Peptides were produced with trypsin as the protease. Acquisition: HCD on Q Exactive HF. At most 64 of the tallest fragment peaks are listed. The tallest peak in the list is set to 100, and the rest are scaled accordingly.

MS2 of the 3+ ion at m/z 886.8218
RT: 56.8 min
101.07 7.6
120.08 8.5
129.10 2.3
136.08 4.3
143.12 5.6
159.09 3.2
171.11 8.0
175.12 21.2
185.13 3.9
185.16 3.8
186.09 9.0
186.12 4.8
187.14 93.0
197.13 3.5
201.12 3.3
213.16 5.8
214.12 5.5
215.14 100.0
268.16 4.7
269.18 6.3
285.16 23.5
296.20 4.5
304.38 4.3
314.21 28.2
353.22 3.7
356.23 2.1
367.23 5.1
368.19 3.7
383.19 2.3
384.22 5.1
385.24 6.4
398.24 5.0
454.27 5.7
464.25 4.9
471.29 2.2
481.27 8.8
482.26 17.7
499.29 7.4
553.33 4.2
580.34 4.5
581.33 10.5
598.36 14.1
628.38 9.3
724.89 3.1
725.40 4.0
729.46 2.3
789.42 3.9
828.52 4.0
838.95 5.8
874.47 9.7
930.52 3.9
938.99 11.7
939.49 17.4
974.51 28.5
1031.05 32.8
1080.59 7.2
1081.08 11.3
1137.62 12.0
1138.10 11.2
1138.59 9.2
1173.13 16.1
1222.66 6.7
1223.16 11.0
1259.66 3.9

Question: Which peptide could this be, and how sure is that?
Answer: TLVANVLAEAVETASEIYRPTVGVR, 99%

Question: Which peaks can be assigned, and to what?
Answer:
ion	m/z
Y immonium	136.08
VA-CO internal	143.12
VA internal	171.11
y1	175.12
LA internal	185.13
LV-CO internal	185.16
AN internal	186.09
NV-CO internal	186.12
a2	187.14
b2-H2O	197.13
TV internal	201.12
LV internal	213.16
NV internal	214.12
b2	215.14
VAN internal	285.16
b3-H2O	296.20
b3	314.21
b4-H2O	367.23
y7-NH3^2+	384.22
b4	385.24
LVAN internal	398.24
PTVGV internal	454.27
a5	471.29
b5-H2O	481.27
b5-NH3	482.26
b5	499.29
b6-H2O	580.34
b6-NH3	581.33
b6	598.36
y6	628.38
y13^2+	724.89
y13^2+ M+1	725.40
y14^2+	789.42
y15^2+	838.95
y16^2+	874.47
y8-NH3	930.52
y17^2+	938.99
y17^2+ M+1	939.49
y18^2+	974.51
y19^2+	1031.05
y20^2+	1080.59
y21^2+	1137.62
y22^2+	1173.13
y23^2+	1222.66
y23^2+ M+1	1223.16
y11-NH3	1259.66

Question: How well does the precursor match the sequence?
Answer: Calculated m/z: 886.8202; error: +1.8 ppm.

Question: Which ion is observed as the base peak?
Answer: m/z 215.14 corresponds to b2, i.e. the first 2 residues (TL), charge 1+.

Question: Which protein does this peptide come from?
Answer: Intraflagellar transport protein 22 homolog (PCOR1329_LOCUS37497, A0ABN9TBH7, Prorocentrum cordatum), residues 27 to 51.

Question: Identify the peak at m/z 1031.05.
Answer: It is y19^2+ at m/z 1031.05: the last 19 residues (LAEAVETASEIYRPTVGVR), charge 2+.